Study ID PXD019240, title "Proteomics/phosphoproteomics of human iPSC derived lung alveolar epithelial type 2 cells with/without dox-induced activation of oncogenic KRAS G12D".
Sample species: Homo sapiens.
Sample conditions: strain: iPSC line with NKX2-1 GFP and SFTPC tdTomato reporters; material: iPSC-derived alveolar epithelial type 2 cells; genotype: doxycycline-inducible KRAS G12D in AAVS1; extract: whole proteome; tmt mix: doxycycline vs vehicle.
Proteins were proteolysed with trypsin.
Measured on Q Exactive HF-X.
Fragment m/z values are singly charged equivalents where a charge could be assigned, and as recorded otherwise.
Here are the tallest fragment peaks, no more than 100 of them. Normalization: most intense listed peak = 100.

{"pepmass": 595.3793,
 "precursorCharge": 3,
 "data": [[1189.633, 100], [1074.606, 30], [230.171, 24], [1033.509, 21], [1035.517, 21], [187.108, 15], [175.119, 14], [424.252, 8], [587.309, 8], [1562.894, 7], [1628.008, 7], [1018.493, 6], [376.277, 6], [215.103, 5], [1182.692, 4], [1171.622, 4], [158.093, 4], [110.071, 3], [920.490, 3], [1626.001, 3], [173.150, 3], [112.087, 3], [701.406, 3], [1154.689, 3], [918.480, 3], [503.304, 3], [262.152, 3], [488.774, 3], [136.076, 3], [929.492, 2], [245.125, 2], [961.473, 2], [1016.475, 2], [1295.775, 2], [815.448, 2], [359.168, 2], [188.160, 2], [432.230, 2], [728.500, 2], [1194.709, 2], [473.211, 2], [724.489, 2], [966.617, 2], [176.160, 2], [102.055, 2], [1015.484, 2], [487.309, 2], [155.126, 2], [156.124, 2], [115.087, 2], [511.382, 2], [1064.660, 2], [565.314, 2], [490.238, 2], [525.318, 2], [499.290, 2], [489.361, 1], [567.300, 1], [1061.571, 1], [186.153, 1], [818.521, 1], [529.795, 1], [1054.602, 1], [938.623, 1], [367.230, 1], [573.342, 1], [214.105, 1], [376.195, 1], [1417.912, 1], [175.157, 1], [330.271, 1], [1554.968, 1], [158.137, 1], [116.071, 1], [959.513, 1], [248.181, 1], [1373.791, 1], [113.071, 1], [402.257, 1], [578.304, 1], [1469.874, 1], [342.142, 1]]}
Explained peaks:
376.277: y1
489.361: y2
818.521: y5
1417.912: y8
367.230: b1
724.489: b2
966.617: b4
1182.692: b6
1295.775: b7
938.623: a4
1154.689: a6
102.055: immonium E
110.071: immonium H
230.171: intact tag
Candidate sequences:
- (+229.16)-HK(+229.16)LESELIK(+229.16), probability 90%
Molecular formula: C73[13C]12H145N16[15N]3O21 | Monoisotopic mass: 1783.1176 Da | Backbone bonds with an ion: 6 of 8 | Protein match: Prolyl 3-hydroxylase 2 (P3H2, Q8IVL5) | Location: 375-383 | Observed mass: 1783.116 Da